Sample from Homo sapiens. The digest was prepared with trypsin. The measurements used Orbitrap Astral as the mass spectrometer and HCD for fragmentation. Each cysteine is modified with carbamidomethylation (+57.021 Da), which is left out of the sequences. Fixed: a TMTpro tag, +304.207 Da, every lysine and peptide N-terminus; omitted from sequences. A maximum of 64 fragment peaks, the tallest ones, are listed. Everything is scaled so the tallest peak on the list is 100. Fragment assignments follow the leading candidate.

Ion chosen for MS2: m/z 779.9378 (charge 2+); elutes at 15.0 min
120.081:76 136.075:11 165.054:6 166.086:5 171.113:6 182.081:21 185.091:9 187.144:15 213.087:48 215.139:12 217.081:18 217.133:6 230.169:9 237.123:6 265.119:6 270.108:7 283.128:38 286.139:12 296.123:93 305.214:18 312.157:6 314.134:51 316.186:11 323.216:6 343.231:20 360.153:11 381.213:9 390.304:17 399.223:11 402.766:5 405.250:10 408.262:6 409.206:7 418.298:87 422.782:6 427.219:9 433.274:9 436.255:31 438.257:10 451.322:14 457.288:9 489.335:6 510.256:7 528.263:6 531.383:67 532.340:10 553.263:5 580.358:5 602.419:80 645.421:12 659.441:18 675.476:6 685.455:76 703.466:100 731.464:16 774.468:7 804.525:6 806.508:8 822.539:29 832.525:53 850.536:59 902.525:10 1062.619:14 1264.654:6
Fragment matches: imm. F at 120.08, imm. Y at 136.08, y1 at 182.08, int PD-CO at 185.09, int TL-CO at 187.14, int PD at 213.09, int TL at 215.14, int DT at 217.08, y2-H2O at 265.12, y2 at 283.13, int PDT-H2O at 296.12, intact tag at 305.21, int PDT at 314.13, int TLT at 316.19, int FPD at 360.15, a1 at 390.30, b1 at 418.30, int PDTL at 427.22, int PDTLT at 528.26, b2 at 531.38, b3 at 602.42, a4 at 675.48, b4-H2O at 685.46, b4 at 703.47, a5 at 822.54, b5-H2O at 832.53, b5 at 850.54, b7 at 1062.62
First choice: LIATFPDTLTY (99%)
Chemical formula: C68[13C]7H116N12[15N]2O21
Monoisotopic mass: 1557.8615 Da
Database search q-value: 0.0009
Protein match: Integrin alpha-6 (ITGA6, P23229)
Protein's organism: Homo sapiens
Measured neutral mass: 1557.861 Da
Cleavage: one end was not made by the enzyme